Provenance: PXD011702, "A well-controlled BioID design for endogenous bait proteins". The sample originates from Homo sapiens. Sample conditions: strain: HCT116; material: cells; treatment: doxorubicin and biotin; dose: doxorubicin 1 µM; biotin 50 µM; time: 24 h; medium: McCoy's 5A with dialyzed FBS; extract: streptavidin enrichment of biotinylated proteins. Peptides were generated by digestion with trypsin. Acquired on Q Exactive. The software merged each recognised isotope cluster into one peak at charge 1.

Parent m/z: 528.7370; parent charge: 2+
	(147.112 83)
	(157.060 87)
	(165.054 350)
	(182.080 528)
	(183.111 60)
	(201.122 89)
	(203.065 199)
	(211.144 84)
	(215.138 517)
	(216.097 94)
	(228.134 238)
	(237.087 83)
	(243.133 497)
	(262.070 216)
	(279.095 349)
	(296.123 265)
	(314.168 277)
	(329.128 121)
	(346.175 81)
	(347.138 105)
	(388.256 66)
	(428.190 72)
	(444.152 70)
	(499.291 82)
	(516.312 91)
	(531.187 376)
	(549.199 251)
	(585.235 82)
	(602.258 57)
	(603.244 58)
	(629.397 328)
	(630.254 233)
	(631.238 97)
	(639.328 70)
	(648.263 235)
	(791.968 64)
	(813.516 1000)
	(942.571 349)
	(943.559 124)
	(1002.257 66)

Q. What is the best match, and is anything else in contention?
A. SDMNTVLNY
Chance of being right: 99%

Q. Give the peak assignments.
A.
182.080,y1
296.123,y2
203.065,b2
549.199,b5
648.263,b6
279.095,y2-NH3
531.187,b5-H2O
630.254,b6-H2O
631.238,b6-NH3
329.128,internal MNT-H2O
347.138,internal MNT